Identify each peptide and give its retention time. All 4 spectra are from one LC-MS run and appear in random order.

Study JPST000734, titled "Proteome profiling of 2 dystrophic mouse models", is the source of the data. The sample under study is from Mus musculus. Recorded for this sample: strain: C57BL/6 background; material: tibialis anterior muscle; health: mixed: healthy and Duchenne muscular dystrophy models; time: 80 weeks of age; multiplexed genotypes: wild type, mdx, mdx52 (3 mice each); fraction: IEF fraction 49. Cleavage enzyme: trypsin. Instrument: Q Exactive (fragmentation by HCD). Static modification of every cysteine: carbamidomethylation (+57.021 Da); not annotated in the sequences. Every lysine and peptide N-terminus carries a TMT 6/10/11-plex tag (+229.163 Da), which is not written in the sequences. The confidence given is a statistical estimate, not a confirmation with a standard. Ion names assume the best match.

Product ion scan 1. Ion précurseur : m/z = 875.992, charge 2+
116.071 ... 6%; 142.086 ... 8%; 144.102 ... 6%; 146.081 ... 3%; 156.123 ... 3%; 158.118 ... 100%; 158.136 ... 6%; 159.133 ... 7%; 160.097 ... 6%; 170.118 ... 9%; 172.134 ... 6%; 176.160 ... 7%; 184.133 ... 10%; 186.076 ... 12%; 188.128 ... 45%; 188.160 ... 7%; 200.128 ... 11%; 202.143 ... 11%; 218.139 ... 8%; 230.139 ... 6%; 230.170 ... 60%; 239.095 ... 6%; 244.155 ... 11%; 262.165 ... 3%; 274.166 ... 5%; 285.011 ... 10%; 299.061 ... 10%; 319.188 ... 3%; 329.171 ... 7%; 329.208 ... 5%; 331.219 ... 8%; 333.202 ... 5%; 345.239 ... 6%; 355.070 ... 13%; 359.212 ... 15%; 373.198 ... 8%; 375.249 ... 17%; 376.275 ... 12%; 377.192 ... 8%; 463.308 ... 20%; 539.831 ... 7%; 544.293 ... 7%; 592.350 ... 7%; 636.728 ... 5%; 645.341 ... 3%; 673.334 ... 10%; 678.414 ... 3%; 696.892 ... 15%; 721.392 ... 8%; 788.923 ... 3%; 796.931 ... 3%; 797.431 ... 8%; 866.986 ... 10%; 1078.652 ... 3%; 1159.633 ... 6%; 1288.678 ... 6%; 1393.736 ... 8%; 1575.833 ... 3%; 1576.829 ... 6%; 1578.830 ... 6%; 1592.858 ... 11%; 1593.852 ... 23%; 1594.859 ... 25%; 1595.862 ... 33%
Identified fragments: 376.275 -> y1; 463.308 -> y2; 592.350 -> y3; 721.392 -> y4; 1078.652 -> y5; 539.831 -> y5^2+; 696.892 -> y8^2+; 359.212 -> b1; 544.293 -> b3; 673.334 -> b4; 1159.633 -> b6; 1288.678 -> b7; 331.219 -> a1; 645.341 -> a4; 866.986 -> parent-H2O^2+; 230.170 -> cleaved tag
Potential peptides:
* EGQEKEESK	confident
Elution time: 16.3 minutes

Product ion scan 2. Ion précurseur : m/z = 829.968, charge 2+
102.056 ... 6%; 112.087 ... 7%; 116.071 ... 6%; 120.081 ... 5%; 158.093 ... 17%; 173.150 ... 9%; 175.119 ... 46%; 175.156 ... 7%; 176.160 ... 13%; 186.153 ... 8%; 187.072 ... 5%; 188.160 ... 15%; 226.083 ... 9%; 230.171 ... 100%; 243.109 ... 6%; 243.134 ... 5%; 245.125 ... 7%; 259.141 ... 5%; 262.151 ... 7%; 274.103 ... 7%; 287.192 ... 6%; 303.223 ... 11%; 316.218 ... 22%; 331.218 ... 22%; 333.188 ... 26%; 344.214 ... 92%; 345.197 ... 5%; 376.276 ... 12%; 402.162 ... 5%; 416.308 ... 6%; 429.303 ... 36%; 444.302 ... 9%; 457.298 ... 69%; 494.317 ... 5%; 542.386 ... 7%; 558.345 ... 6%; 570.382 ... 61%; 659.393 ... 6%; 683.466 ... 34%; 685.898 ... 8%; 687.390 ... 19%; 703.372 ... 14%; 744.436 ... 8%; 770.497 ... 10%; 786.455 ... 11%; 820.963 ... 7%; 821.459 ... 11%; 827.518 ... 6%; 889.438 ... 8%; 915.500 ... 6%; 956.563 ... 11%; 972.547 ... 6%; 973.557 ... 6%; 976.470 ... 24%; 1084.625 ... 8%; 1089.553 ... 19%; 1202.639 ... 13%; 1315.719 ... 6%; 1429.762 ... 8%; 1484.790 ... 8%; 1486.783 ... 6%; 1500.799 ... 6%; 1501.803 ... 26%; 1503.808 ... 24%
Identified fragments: 175.119 -> y1; 262.151 -> y2; 333.188 -> y3; 703.372 -> y6; 889.438 -> y8; 976.470 -> y9; 1089.553 -> y10; 1202.639 -> y11; 1315.719 -> y12; 344.214 -> b1; 457.298 -> b2; 570.382 -> b3; 683.466 -> b4; 770.497 -> b5; 827.518 -> b6; 956.563 -> b7; 1084.625 -> b8; 158.093 -> y1-NH3; 245.125 -> y2-NH3; 316.218 -> a1; 429.303 -> a2; 542.386 -> a3; 820.963 -> parent-H2O^2+; 821.459 -> parent-NH3^2+; 187.072 -> int GE; 243.134 -> int LE; 274.103 -> int SGE; 402.162 -> int SGEQ; 102.056 -> E immonium; 112.087 -> R-NH3 immonium; 230.171 -> cleaved tag
Potential peptides:
* NLLLSGEQLEASR	confident
Elution time: 47.3 minutes

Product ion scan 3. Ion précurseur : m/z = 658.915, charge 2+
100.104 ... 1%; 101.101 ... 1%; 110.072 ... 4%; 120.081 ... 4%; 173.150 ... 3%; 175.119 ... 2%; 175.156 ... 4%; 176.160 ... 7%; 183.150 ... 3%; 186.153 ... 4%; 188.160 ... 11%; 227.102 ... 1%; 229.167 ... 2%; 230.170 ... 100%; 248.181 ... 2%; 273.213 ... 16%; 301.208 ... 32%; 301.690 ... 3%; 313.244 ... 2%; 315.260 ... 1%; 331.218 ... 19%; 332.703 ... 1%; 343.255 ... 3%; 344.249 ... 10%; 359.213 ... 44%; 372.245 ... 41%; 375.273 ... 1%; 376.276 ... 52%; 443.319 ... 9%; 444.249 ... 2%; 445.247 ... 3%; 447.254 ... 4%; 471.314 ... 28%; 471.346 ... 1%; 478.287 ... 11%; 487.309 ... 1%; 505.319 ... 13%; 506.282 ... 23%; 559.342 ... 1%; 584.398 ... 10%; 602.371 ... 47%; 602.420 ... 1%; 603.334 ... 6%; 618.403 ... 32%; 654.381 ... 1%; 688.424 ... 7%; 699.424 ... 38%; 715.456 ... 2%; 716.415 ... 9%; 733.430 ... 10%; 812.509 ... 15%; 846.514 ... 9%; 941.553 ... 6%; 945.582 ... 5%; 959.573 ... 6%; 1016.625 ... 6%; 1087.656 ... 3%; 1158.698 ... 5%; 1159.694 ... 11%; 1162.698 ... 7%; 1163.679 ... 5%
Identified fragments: 376.276 -> y1; 505.319 -> y2; 618.403 -> y3; 733.430 -> y4; 846.514 -> y5; 945.582 -> y6; 1016.625 -> y7; 301.208 -> b1; 372.245 -> b2; 471.314 -> b3; 584.398 -> b4; 699.424 -> b5; 812.509 -> b6; 941.553 -> b7; 487.309 -> y2-H2O; 273.213 -> a1; 344.249 -> a2; 443.319 -> a3; 230.170 -> cleaved tag
Potential peptides:
* AAVLDLEK	confident
Further peaks fit a co-eluting peptide: EFPLPEK [z=2] - 506.282 -> b2; 602.371 -> y3; 603.334 -> b3; 715.456 -> y4; 716.415 -> b4; 959.573 -> y6
Elution time: 45.3 minutes

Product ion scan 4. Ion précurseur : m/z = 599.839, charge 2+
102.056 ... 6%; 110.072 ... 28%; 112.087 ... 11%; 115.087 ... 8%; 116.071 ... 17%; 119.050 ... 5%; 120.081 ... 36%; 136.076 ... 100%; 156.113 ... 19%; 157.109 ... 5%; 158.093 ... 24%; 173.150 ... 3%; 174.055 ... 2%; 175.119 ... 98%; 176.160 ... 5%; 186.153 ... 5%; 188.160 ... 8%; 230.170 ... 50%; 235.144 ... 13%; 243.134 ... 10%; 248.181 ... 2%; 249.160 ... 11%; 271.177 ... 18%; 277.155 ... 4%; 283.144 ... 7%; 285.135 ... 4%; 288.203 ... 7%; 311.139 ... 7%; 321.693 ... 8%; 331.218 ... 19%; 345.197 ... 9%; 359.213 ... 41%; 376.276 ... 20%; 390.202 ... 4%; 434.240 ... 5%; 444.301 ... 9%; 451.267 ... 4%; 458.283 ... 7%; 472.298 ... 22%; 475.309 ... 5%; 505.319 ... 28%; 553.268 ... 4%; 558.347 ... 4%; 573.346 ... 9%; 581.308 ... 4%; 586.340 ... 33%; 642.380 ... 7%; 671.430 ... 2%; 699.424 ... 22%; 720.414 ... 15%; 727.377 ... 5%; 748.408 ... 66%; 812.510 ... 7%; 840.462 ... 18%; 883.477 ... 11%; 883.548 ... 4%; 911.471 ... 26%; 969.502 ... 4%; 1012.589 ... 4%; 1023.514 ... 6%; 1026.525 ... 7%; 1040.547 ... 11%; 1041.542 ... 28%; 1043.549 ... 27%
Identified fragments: 175.119 -> y1; 288.203 -> y2; 451.267 -> y3; 727.377 -> y5; 840.462 -> y6; 359.213 -> b1; 472.298 -> b2; 748.408 -> b4; 911.471 -> b5; 157.109 -> y1-H2O; 158.093 -> y1-NH3; 271.177 -> y2-NH3; 434.240 -> y3-NH3; 581.308 -> y4-NH3; 331.218 -> a1; 444.301 -> a2; 573.346 -> a3; 720.414 -> a4; 883.477 -> a5; 243.134 -> int LE; 249.160 -> int YL-CO; 277.155 -> int YL; 283.144 -> int FY-CO; 311.139 -> int FY; 390.202 -> int LEF; 553.268 -> int LEFY; 102.056 -> E immonium; 112.087 -> R-NH3 immonium; 120.081 -> F immonium; 136.076 -> Y immonium; 230.170 -> cleaved tag
Potential peptides:
* ELEFYLR	fairly confident
Elution time: 49.6 minutes